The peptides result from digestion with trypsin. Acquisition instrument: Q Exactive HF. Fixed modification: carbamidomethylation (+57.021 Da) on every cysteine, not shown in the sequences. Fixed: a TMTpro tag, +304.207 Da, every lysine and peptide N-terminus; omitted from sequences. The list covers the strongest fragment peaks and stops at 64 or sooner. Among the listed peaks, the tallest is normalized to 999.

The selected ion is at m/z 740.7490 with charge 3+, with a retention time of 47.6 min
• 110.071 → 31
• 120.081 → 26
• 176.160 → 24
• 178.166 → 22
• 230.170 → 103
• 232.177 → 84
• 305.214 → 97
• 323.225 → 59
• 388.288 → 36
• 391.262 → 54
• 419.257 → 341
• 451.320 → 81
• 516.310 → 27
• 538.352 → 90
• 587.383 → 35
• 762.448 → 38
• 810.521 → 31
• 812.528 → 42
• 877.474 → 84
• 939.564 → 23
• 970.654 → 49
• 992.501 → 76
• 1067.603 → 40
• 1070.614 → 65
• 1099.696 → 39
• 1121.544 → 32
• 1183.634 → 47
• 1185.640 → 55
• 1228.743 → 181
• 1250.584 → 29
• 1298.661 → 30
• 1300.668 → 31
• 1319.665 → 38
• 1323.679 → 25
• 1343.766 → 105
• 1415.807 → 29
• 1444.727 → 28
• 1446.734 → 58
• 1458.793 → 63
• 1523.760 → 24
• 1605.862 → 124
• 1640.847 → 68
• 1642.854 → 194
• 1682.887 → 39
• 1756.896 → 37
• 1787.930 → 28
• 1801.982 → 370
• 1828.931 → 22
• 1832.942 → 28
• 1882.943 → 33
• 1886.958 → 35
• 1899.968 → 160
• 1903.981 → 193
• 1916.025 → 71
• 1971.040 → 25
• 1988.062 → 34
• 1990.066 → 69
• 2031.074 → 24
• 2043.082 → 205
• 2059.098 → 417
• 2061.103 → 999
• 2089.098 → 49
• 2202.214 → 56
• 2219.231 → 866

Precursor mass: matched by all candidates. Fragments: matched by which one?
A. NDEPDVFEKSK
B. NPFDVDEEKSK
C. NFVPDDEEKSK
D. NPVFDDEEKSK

Best fit: D

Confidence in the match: 0.99
Peaks accounted for: 120.08 -> F immonium | 305.21 -> whole tag | 391.26 -> a1 | 419.26 -> b1 | 451.32 -> y1 | 516.31 -> b2 | 538.35 -> y2 | 587.38 -> a3 | 762.45 -> b4 | 877.47 -> b5 | 970.65 -> y3 | 992.50 -> b6 | 1099.70 -> y4 | 1121.54 -> b7 | 1228.74 -> y5 | 1250.58 -> b8 | 1343.77 -> y6 | 1458.79 -> y7 | 1605.86 -> y8 | 1682.89 -> b9 | 1801.98 -> y10